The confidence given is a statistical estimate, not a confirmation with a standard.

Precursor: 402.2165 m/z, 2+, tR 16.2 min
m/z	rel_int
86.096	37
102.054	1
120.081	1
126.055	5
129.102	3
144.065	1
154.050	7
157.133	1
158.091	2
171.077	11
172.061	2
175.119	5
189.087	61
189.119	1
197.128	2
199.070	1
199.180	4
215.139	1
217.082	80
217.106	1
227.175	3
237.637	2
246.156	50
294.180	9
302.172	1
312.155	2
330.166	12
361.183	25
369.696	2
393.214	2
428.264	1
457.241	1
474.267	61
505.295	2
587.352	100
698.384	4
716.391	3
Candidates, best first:
  SEILDAR: firm, 99%
Modifications: none
Formula: C33H58N10O13
Calculated mass: 802.4185 Da
Precursor error: -0.0 ppm
Intensity explained: 92%
Backbone bonds with an ion: 6 of 6
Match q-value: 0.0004
Observed mass: 802.418 Da
Order not shown by the fragments: none
Fragment ions:
86.096  imm L/I
102.054  imm E
158.091  y1-NH3
175.119  y1
189.087  a2
199.070  b2-H2O
199.180  int. IL-CO
217.082  b2
227.175  int. IL
237.637  y4++
246.156  y2
294.180  y5++
302.172  a3
312.155  b3-H2O
330.166  b3
361.183  y3
393.214  precursor-H2O++
457.241  y4-NH3
474.267  y4
587.352  y5
698.384  y6-H2O
716.391  y6

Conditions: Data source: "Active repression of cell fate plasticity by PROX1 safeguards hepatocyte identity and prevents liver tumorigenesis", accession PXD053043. Origin (species): Mus musculus. Recorded for this sample: strain: C57BL/6N; extract: nuclear lysate immunoprecipitation. The digestion used trypsin. Precursors were fragmented using HCD; instrument: Orbitrap Exploris 480.